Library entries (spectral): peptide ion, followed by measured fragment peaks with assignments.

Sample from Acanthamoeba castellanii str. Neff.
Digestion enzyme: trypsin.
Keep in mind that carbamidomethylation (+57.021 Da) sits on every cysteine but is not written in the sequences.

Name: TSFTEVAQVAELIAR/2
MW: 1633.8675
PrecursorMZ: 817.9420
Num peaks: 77
110.07 3
120.08 27 Imm-F
129.10 1
136.08 3
161.09 2 a_2
171.08 1 b_2-H2O
173.13 3
175.12 7 y_1
183.15 1
189.09 5 b_2
201.12 4
210.03 12
213.09 2
215.14 1
221.13 2 internal FT-CO
229.16 6
231.09 4
231.11 3 internal FT-H2O
233.13 3
246.16 9 y_2
249.12 3 internal FT
261.12 6
299.17 1 internal VAQ
312.16 1 internal TEV-H2O
318.15 13 b_3-H2O
330.17 3 internal TEV
336.16 4 b_3
359.24 6 y_3
360.16 4 internal FTE-H2O
373.28 1
374.21 3
378.17 4 internal FTE
401.18 1
419.19 9 b_4-H2O
437.20 3 b_4
447.19 3
472.33 7 y_4
477.23 1 internal FTEV
530.23 7
548.24 8 b_5-H2O
566.25 3 b_5
582.36 3
601.37 9 y_5
612.33 1
629.29 3
647.30 6 b_6-H2O
665.31 3 b_6
666.86 1
672.31 1
672.41 37 y_6
715.40 1
736.36 1 b_7
753.35 1
771.47 26 y_7
773.45 1
847.38 1 b_8-NH3
880.45 1
881.52 1 y_8-H2O
882.51 4 y_8-NH3
899.53 43 y_8
919.47 1
945.49 1
953.53 2
970.57 100 y_9
1010.50 3
1069.43 1
1069.64 50 y_10
1070.42 1
1071.63 5
1126.06 1
1177.57 2
1181.65 2 y_11-NH3
1198.68 28 y_11
1199.46 1
1200.67 1
1299.73 23 y_12
1447.78 2
Estimated probability: 0.99

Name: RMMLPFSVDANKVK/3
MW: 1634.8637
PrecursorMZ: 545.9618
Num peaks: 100
101.07 2
102.06 2
104.05 2 Imm-M
105.07 1
110.07 1
120.07 2
120.08 6 Imm-F
129.10 15 y_1-H2O
130.09 4 y_1-NH3
136.08 3
147.11 6 y_1
159.08 1 internal DA-CO
159.09 2
159.11 7 internal SV-CO
166.09 1
173.13 12
175.12 1
176.02 2
178.05 1
185.17 3
187.07 1 internal DA
187.11 3 internal SV
201.12 4
210.03 8
213.16 2
215.10 2 internal VD
217.13 5 internal PF-CO
223.11 1
226.12 5
228.13 2
229.17 1
230.11 1
243.15 3 internal NK
245.13 2 internal PF
246.18 2 y_2
259.12 1
286.06 1
288.15 2 b_2
301.11 2 internal DAN
302.13 2 internal SVD
314.15 4 internal PFS-H2O
332.16 3 internal PFS
374.28 2 y_3
391.19 1 a_3
400.22 2
412.18 2
413.25 2 internal ANKV
419.19 15 b_3
429.21 3 internal DANK
488.32 4 y_4
504.28 15 y_9 2+
510.27 2
511.25 2
519.04 10
528.28 8
532.27 100 b_4
534.27 3
540.29 1 p-NH3 3+
559.36 12 y_5
573.12 4
627.35 3
629.33 12 b_5
656.37 1 y_6-H2O
657.36 3 y_6-NH3
660.32 1
668.33 1
674.38 44 y_6
696.37 1
714.38 5
717.37 1
732.39 1
748.40 9 a_6
750.39 1
756.42 1 y_7-NH3
773.45 19 y_7
776.39 27 b_6
831.49 1
833.42 2
835.44 5 a_7
842.46 2
845.42 22 b_7-H2O
860.48 35 y_8
863.43 23 b_7
878.43 2
916.49 2
934.49 2 a_8
962.49 1 b_8
978.55 2
1007.55 6 y_9
1077.51 2
1086.60 3 y_10-H2O
1091.24 2
1104.61 6 y_10
1105.60 1
1206.60 1
1207.62 2
1262.59 1
1317.65 7
1434.74 7
1489.75 3 b_13
Estimated probability: 0.99

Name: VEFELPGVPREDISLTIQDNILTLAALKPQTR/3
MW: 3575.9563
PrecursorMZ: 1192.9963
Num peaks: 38
210.03 1
229.12 2 b_2
277.12 2 internal EF
390.20 1 internal FEL
501.28 11 y_4
505.23 4 b_4
519.24 2 internal EFEL
618.31 3 b_5
629.37 5 y_5
742.46 5 y_6
813.50 8 y_7
871.45 3 b_8
884.53 9 y_8
997.62 4 y_9
998.61 1
1098.66 11 y_10
1127.06 1 b_20 2+
1132.53 1
1141.31 1
1211.75 13 y_11
1213.74 1
1324.81 1
1438.84 1
1472.81 1
1480.31 2 y_27 2+
1480.83 6
1481.78 3 b_13
1681.89 2 b_15
1682.97 2
1895.99 3 b_17
2253.15 2 b_20
2281.11 2
2366.20 4 b_21
2705.45 4
2960.63 2
3072.70 1 y_28
3559.90 7
3576.91 100
Estimated probability: 0.99

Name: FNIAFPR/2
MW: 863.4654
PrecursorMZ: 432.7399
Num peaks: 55
110.07 2
112.09 2 Imm-R-NH3
112.11 2
120.08 100 Imm-F
129.10 3
130.09 1
134.99 4
147.11 2
160.04 2
165.10 2
173.13 8
175.09 3
175.12 13 y_1
178.05 2
185.13 2 internal IA
191.12 2
193.10 3
203.08 1
205.10 2
210.03 11
212.14 2
217.10 23
228.06 1
228.13 2 internal NI
233.17 2
234.12 7 a_2
245.09 17 b_2-NH3
255.15 22 y_2-NH3
259.18 5
262.12 53 b_2
272.17 18 y_2
286.21 3
287.18 3
299.17 2 internal NIA
330.18 18
342.18 2
356.20 6
358.18 2 b_3-NH3
365.22 1
375.20 3 b_3
399.27 6
401.22 7
402.21 6 y_3-NH3
419.24 40 y_3
423.04 1
472.29 1
490.28 92 y_4
603.36 82 y_5
613.35 2
619.36 3
672.40 2
700.38 12 y_6-NH3
717.40 39 y_6
728.37 1
863.49 5
Estimated probability: 0.99